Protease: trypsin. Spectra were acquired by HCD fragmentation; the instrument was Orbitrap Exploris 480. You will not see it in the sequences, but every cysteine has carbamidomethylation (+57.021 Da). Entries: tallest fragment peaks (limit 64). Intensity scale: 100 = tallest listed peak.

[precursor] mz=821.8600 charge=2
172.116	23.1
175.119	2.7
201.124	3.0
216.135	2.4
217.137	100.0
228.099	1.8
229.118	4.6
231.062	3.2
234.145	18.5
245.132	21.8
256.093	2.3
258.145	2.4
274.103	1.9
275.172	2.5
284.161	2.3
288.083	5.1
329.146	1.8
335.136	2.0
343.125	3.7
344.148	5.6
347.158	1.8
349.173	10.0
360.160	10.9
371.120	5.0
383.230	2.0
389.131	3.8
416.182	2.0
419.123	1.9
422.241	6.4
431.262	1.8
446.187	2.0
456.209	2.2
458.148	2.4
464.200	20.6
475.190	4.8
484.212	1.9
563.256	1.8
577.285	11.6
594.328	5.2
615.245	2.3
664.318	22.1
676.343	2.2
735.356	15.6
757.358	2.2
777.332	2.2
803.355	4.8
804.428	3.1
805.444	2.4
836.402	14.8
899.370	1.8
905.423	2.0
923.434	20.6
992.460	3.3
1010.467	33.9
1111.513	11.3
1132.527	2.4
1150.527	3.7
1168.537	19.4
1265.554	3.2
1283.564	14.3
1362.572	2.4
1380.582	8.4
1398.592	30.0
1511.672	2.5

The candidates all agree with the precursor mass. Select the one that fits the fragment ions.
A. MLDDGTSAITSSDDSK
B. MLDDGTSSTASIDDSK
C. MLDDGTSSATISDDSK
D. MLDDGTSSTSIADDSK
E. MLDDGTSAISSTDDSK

B, that is, MLDDGTSSTASIDDSK. Totals of matched b and y ions: 13 for A, 17 for B, 15 for C, 15 for D and 13 for E.

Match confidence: high, 99%
Assignments:
y(2): 234.15
y(3): 349.17
y(4): 464.20
y(5): 577.29
y(6): 664.32
y(7): 735.36
y(8): 836.40
y(9): 923.43
y(10): 1010.47
y(11): 1111.51
y(12): 1168.54
y(13): 1283.56
y(14): 1398.59
y(15): 1511.67
b(2): 245.13
b(3): 360.16
b(4): 475.19
y(2)-H2O: 216.14
y(4)-H2O: 446.19
y(9)-H2O: 905.42
y(10)-H2O: 992.46
y(12)-H2O: 1150.53
y(13)-H2O: 1265.55
y(14)-H2O: 1380.58
b(6)-H2O: 615.25
a(2): 217.14
SI internal: 201.12
LD internal: 229.12
DD internal: 231.06
DGT-H2O internal: 256.09
DGT internal: 274.10
DDG internal: 288.08
LDD internal: 344.15
SSTA internal: 347.16
DDGT internal: 389.13